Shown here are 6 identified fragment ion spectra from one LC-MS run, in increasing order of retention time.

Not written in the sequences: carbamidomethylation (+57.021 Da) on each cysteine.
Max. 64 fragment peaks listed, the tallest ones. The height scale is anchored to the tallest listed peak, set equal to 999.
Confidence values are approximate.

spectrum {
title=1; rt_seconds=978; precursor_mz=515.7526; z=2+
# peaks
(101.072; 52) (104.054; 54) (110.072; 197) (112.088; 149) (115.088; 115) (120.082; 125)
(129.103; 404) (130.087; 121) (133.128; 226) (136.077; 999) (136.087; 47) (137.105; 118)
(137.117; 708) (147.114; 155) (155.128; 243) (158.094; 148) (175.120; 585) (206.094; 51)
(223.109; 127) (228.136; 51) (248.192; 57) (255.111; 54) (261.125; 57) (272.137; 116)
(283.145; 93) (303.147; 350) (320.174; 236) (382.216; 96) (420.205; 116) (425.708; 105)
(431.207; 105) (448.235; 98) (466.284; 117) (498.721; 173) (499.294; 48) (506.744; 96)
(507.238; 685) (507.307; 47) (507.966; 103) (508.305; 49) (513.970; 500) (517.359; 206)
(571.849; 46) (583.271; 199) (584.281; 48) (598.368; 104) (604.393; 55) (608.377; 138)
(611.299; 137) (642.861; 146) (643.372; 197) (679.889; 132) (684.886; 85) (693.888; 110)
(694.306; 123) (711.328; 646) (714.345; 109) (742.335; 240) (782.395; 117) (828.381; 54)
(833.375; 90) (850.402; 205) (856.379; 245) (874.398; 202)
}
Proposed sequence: YRQYMNR, probability 0.98
Chemical formula: C44H67N15O12S
Monoisotopic mass: 1029.4814 Da
Intensity explained: 50%
Protein: U4/U6.U5 small nuclear ribonucleoprotein 27 kDa protein (SNRNP27, Q8WVK2)
Residues: 137-143
Residues whose order the peaks leave open: Y1-R2
What each peak is: 175.120 (y(1)) | 420.205 (y(3)) | 583.271 (y(4)) | 711.328 (y(5)) | 320.174 (b(2)) | 448.235 (b(3)) | 611.299 (b(4)) | 742.335 (b(5)) | 856.379 (b(6)) | 158.094 (y(1)-NH3) | 272.137 (y(2)-NH3) | 694.306 (y(5)-NH3) | 850.402 (y(6)-NH3) | 425.708 (y(6)-NH3^2+) | 303.147 (b(2)-NH3) | 431.207 (b(3)-NH3) | 714.345 (a(5)) | 506.744 (precursor-H2O^2+) | 507.238 (precursor-NH3^2+) | 101.072 (imm. Q) | 104.054 (imm. M) | 112.088 (imm. R-NH3) | 136.077 (imm. Y)

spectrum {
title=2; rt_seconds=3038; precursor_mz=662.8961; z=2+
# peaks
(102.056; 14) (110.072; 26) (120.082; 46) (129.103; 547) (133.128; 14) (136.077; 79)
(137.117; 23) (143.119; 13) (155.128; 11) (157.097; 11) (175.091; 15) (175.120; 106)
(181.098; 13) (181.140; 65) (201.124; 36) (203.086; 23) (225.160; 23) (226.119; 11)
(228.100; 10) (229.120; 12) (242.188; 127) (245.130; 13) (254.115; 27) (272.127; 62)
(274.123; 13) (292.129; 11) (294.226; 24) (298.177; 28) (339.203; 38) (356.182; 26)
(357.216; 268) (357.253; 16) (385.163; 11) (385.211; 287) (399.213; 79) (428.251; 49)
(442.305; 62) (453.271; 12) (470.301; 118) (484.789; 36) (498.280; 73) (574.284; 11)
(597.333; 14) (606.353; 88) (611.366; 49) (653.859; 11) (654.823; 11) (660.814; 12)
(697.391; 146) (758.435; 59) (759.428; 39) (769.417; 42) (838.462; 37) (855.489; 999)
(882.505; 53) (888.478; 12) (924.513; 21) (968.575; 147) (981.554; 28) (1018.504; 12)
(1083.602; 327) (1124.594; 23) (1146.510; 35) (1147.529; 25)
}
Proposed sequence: LKDLPFIVSHR, probability 0.99
Chemical formula: C62H101N17O15
Monoisotopic mass: 1323.7663 Da
Intensity explained: 64%
Protein: Tripeptidyl-peptidase 2 (TPP2, P29144)
Residues: 903-913
Residues whose order the peaks leave open: S9-H10
What each peak is: 175.120 (y(1)) | 399.213 (y(3)) | 498.280 (y(4)) | 611.366 (y(5)) | 758.435 (y(6)) | 855.489 (y(7)) | 428.251 (y(7)^2+) | 968.575 (y(8)) | 484.789 (y(8)^2+) | 1083.602 (y(9)) | 606.353 (y(10)^2+) | 242.188 (b(2)) | 357.216 (b(3)) | 470.301 (b(4)) | 838.462 (y(7)-NH3) | 225.160 (b(2)-NH3) | 339.203 (b(3)-H2O) | 453.271 (b(4)-NH3) | 697.391 (b(6)-NH3) | 442.305 (a(4)) | 201.124 (internal-DL-CO) | 229.120 (internal-DL) | 245.130 (internal-PF) | 110.072 (imm. H) | 120.082 (imm. F)

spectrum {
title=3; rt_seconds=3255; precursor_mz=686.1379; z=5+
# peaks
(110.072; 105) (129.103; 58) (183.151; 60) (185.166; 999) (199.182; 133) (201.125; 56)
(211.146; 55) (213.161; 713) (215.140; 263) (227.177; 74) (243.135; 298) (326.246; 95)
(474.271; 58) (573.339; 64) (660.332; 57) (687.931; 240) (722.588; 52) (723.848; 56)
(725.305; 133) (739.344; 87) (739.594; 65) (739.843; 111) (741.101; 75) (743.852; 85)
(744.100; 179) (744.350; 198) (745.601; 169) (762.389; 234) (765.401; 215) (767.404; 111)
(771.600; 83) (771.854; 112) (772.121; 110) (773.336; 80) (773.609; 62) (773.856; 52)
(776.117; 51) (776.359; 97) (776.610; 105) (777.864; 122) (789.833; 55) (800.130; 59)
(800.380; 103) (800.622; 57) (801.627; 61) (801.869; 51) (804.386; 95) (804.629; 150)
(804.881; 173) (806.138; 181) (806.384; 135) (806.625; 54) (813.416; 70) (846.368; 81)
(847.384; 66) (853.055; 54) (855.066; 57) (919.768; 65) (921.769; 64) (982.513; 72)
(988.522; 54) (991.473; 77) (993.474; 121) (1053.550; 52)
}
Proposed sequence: VLLESGASIEDHNENGHTPLMEAGSAGHVEVAR, probability 0.90
Chemical formula: C143H228N44O52S
Monoisotopic mass: 3425.6270 Da
Intensity explained: 36%
Protein: Ankyrin repeat domain-containing protein 17 (ANKRD17, O75179)
Residues: 352-384
Residues whose order the peaks leave open: V1-L2, E4-A7, S8-I9, E10-N15, G16-T18, P19-E22, G24-H28, E30-R33
What each peak is: 474.271 (y(4)) | 573.339 (y(5)) | 982.513 (y(10)) | 1053.550 (y(11)) | 762.389 (y(15)^2+) | 853.055 (y(24)^3+) | 919.768 (y(26)^3+) | 213.161 (b(2)) | 326.246 (b(3)) | 804.881 (b(15)^2+) | 739.344 (b(14)-NH3^2+) | 185.166 (a(2)) | 110.072 (imm. H) | 739.843 (b(14)-NH3^2+ iso1)

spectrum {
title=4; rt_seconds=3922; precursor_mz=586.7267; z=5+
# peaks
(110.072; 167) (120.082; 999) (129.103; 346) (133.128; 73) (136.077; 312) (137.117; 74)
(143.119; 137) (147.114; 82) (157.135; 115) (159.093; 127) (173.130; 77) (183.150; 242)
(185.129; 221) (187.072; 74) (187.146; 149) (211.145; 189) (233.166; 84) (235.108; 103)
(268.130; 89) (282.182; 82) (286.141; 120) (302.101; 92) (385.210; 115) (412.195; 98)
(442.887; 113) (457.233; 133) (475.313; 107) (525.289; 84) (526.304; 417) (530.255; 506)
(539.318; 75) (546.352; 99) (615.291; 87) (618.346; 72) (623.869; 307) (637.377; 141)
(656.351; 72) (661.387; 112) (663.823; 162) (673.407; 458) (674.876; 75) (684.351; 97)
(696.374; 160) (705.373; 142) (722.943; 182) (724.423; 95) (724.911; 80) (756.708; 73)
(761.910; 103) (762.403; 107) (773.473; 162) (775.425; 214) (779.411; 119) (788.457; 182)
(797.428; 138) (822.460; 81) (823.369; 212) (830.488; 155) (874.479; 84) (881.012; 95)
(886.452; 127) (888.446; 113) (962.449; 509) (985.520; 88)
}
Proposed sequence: SKFIGYTLGSDTNTVVGLPRPIHESIK, probability 0.90
Chemical formula: C132H213N35O40
Monoisotopic mass: 2928.5709 Da
Intensity explained: 35%
Protein: Striatin-interacting protein 1 (STRIP1, Q5VSL9)
Residues: 442-468
Residues whose order the peaks leave open: S1-Y6, L8-D11, G17-I26
What each peak is: 147.114 (y(1)) | 623.869 (y(11)^2+) | 673.407 (y(12)^2+) | 722.943 (y(13)^2+) | 773.473 (y(14)^2+) | 830.488 (y(15)^2+) | 881.012 (y(16)^2+) | 696.374 (b(6)) | 797.428 (b(7)) | 129.103 (y(1)-H2O) | 779.411 (b(7)-H2O) | 110.072 (imm. H) | 120.082 (imm. F) | 136.077 (imm. Y)

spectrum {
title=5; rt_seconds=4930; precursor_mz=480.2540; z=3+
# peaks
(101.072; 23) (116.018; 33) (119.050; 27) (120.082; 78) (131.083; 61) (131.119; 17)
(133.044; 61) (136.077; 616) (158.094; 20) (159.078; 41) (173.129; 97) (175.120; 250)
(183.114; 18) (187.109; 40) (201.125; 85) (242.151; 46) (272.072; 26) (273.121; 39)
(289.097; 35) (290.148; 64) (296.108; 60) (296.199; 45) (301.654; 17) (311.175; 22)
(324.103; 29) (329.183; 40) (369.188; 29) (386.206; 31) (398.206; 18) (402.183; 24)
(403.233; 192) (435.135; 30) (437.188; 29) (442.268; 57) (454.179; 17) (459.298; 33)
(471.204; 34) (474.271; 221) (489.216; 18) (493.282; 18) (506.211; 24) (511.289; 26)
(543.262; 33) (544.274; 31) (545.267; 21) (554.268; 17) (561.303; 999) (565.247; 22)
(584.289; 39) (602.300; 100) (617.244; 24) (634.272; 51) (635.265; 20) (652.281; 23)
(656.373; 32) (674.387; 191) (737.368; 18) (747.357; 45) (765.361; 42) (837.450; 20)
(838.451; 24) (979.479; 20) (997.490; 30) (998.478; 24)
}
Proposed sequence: LSIQCYLSALDR, probability 0.99
Chemical formula: C62H103N17O20S
Monoisotopic mass: 1437.7286 Da
Intensity explained: 84%
Protein: Hydroxymethylglutaryl-CoA synthase, cytoplasmic (HMGCS1, Q01581)
Residues: 220-231
Residues whose order the peaks leave open: L1-S2, I3-Q4
What each peak is: 175.120 (y(1)) | 290.148 (y(2)) | 403.233 (y(3)) | 474.271 (y(4)) | 561.303 (y(5)) | 674.387 (y(6)) | 837.450 (y(7)) | 997.490 (y(8)) | 201.125 (b(2)) | 442.268 (b(4)) | 602.300 (b(5)) | 765.361 (b(6)) | 158.094 (y(1)-NH3) | 273.121 (y(2)-NH3) | 386.206 (y(3)-NH3) | 544.274 (y(5)-NH3) | 656.373 (y(6)-H2O) | 329.183 (y(6)-NH3^2+) | 979.479 (y(8)-H2O) | 554.268 (y(9)-H2O^2+) | 183.114 (b(2)-H2O) | 296.199 (b(3)-H2O) | 584.289 (b(5)-H2O) | 747.357 (b(6)-H2O) | 173.129 (a(2)) | 737.368 (a(6)) | 131.083 (internal-SA-CO) | 159.078 (internal-SA) | 242.151 (internal-IQ) | 289.097 (internal-QC) | 296.108 (internal-CY-CO) | 324.103 (internal-CY) | 402.183 (internal-IQC) | 437.188 (internal-CYL) | 489.216 (internal-SIQC) | 565.247 (internal-IQCY) | 101.072 (imm. Q) | 133.044 (imm. C(cam)) | 136.077 (imm. Y)

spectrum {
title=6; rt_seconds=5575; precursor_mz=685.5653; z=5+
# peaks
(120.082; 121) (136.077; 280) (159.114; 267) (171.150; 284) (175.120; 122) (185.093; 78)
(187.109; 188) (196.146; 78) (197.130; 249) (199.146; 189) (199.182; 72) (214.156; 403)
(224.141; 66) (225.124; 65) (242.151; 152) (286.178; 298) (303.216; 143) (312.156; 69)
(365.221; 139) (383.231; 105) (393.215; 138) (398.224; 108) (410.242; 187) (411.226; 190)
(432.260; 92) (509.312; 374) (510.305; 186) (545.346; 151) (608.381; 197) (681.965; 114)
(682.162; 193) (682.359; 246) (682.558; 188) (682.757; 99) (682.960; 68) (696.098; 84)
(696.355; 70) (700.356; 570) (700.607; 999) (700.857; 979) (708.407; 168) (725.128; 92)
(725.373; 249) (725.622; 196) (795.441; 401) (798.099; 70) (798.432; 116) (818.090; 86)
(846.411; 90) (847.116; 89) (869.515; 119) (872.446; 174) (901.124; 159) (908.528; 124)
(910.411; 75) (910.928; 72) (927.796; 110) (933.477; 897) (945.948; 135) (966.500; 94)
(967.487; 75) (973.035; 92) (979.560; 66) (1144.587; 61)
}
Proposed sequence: QLSVVVPSYNEEKRLPVMMDEALSYLEKR, probability 0.90
Chemical formula: C151H247N39O47S2
Monoisotopic mass: 3422.7578 Da
Intensity explained: 46%
Protein: Dolichyl-phosphate beta-glucosyltransferase (ALG5, Q9Y673)
Residues: 66-94
Residues whose order the peaks leave open: Q1-L2, S3-V5, S8-E21
What each peak is: 175.120 (y(1)) | 303.216 (y(2)) | 432.260 (y(3)) | 545.346 (y(4)) | 708.407 (y(5)) | 795.441 (y(6)) | 398.224 (y(6)^2+) | 908.528 (y(7)) | 979.560 (y(8)) | 901.124 (y(22)^3+) | 933.477 (y(23)^3+) | 966.500 (y(24)^3+) | 242.151 (b(2)) | 224.141 (b(2)-H2O) | 225.124 (b(2)-NH3) | 312.156 (b(3)-NH3) | 410.242 (b(4)-H2O) | 411.226 (b(4)-NH3) | 509.312 (b(5)-H2O) | 608.381 (b(6)-H2O) | 214.156 (a(2)) | 681.965 (precursor-H2O^5+) | 682.162 (precursor-NH3^5+) | 286.178 (internal-SVV) | 383.231 (internal-VVPS) | 136.077 (imm. Y) | 682.359 (precursor-NH3^5+ iso1) | 682.558 (precursor-NH3^5+ iso2) | 682.757 (precursor-NH3^5+ iso3)

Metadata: The sample under study is from Homo sapiens. Proteins were digested with trypsin. Fragment ions were generated by HCD.